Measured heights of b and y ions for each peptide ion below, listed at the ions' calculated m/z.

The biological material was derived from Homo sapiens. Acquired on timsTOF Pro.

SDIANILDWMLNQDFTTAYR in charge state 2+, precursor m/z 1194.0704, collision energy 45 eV
387.19 947 b4
501.23 978 b5
614.31 343 b6
727.40 801 b7
842.43 572 b8
1001.47 395 y8
1028.50 385 b9
1115.51 999 y9
1228.60 416 y10
1272.63 427 b11
1660.74 541 y13

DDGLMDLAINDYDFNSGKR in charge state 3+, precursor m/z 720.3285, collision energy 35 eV
231.06 728 b2
288.08 421 b3
447.27 350 y4
551.25 999 y9 2+
647.23 464 b6
664.82 357 y11 2+
700.33 535 y12 2+
708.38 535 y6
756.88 663 y13 2+
814.39 763 y14 2+
823.41 314 y7
879.91 592 y15 2+
986.47 685 y8
1215.54 293 y10
1328.62 250 y11

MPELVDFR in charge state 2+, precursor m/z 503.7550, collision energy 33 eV
322.19 999 y2
437.21 709 y3
536.28 564 y4
649.37 508 y5
778.41 524 y6
875.46 516 y7

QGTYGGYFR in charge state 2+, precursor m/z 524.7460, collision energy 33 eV
322.19 961 y2
485.25 270 y3
542.27 287 y4
599.29 999 y5
762.36 325 y6
863.40 183 y7
920.43 216 y8

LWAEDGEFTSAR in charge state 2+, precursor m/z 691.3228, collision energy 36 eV
300.17 583 b2
333.19 564 y3
371.21 999 b3
434.24 702 y4
500.25 722 b4
581.30 445 y5
615.28 702 b5
710.35 356 y6
767.37 752 y7
882.40 692 y8
1011.44 752 y9
1082.47 455 y10

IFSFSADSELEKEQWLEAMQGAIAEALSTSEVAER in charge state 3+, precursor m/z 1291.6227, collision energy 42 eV
375.20 789 y3
474.27 999 y4
690.34 526 y6
768.36 673 b7
791.39 641 y7
878.42 368 y8
991.51 831 y9
1062.54 273 y10
1097.52 484 b10
1185.55 778 b20 2+
1262.62 116 y12
1375.71 263 y13

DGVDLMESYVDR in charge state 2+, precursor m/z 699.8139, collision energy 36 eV
272.12 469 b3
290.15 700 y2
387.15 999 b4
389.21 445 y3
500.24 481 b5
631.28 311 b6
639.31 664 y5
768.35 560 y6
899.39 463 y7
1010.41 274 b9
1012.48 366 y8
1127.50 250 y9
1283.59 238 y11

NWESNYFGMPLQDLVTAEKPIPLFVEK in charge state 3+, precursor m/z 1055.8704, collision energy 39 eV
375.22 788 y3
430.17 739 b3
631.25 596 b5
686.40 480 y12 2+
794.31 596 b6
941.38 596 b7
998.40 211 b8
1019.09 106 y18 2+
1113.12 682 y20 2+
1129.44 451 b9
1186.65 999 y21 2+
1217.59 788 b21 2+

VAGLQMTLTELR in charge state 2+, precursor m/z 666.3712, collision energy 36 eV
228.13 800 b3
288.20 389 y2
341.22 610 b4
417.25 411 y3
469.28 691 b5
518.29 999 y4
631.38 287 y5
732.43 514 y6
814.45 316 b8
863.47 279 y7
991.52 404 y8
1104.61 264 y9
1161.63 301 y10

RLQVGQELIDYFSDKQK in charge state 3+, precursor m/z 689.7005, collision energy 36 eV
398.25 254 b3
403.27 75 y3
406.22 999 b7 2+
497.32 269 b4
518.29 260 y4
554.34 179 b5
605.33 282 y5
658.35 272 b11 2+
682.40 200 b6
752.39 257 y6
811.44 448 b7
915.46 75 y7
924.53 172 b8
1030.48 172 y8
1152.64 163 b10